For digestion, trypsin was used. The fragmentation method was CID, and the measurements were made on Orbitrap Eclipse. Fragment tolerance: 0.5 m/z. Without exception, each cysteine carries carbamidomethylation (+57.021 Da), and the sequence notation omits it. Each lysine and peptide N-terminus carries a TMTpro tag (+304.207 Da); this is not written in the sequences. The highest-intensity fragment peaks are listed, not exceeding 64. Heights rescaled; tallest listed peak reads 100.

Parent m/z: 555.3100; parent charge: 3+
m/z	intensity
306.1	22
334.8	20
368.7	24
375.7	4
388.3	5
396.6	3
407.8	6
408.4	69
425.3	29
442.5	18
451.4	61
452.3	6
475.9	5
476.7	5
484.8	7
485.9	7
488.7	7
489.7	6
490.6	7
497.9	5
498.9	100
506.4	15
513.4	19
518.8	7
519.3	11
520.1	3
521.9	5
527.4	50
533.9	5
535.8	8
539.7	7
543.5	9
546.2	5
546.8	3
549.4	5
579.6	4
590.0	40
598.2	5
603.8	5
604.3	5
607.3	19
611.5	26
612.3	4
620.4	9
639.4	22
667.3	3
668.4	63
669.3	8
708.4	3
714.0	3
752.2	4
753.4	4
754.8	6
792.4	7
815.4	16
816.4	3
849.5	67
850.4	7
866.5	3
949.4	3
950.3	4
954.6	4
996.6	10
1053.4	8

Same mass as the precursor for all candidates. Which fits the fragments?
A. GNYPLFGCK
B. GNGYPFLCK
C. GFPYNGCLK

Answer: A, GNYPLFGCK. Match counts for b and y ions: 13 for A, 6 for B and 1 for C.

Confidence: 99%
Assignments: 498.9 = b6^2, 408.4 = y4^2, 849.5 = b5, 668.4 = y3, 451.4 = y1, 527.4 = b7^2, 425.3 = b5^2, 611.5 = y2, 368.7 = b4^2, 306.1 = y2^2, 639.4 = b3, 334.8 = y3^2, 513.4 = y6^2, 607.3 = b8^2, 815.4 = y4, 996.6 = b6, 669.3 = y3 iso1, 850.4 = b5 iso1, 452.3 = y1 iso1, 612.3 = y2 iso1, 816.4 = y4 iso1